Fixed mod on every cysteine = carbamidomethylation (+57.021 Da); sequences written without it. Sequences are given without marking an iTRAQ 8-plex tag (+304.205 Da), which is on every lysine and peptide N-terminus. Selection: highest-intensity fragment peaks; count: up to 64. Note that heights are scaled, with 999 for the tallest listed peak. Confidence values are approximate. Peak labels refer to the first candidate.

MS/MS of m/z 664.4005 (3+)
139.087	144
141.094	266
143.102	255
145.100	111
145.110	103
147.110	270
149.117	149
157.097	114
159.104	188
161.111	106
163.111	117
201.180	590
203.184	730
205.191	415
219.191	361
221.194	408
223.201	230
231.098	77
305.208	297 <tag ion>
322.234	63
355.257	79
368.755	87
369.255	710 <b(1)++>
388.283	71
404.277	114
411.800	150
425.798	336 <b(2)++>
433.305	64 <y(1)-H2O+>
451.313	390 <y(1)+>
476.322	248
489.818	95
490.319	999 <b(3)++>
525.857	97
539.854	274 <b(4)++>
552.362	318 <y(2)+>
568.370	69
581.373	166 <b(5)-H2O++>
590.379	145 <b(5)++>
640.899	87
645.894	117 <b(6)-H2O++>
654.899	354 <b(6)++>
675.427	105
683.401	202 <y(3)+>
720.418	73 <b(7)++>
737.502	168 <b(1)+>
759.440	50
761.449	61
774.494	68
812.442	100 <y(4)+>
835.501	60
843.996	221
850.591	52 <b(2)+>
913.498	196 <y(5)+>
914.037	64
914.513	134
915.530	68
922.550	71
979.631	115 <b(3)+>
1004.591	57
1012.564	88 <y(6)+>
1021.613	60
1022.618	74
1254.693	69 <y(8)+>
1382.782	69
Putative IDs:
- KLEVTEMTK, probability 0.99
Molecular formula: C67[13C]21H155N20[15N]3O25S; Theoretical neutral mass: 1990.1901 Da; Precursor mass error: -5.2 ppm; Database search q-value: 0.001; Observed mass: 1990.180 Da

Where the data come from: The sample derives from Sus scrofa domesticus. Conditions of this sample: run type: fraction series; strain: Duroc x Landrace x Large White crossbred; material: longissimus dorsi skeletal muscle; multiplexed diets: control (1.31% lysine), lysine deficiency (0.83% lysine), lysine rescue, pooled reference; fraction: 12. Digest: trypsin. Acquisition details: instrument Orbitrap Fusion, fragmentation HCD.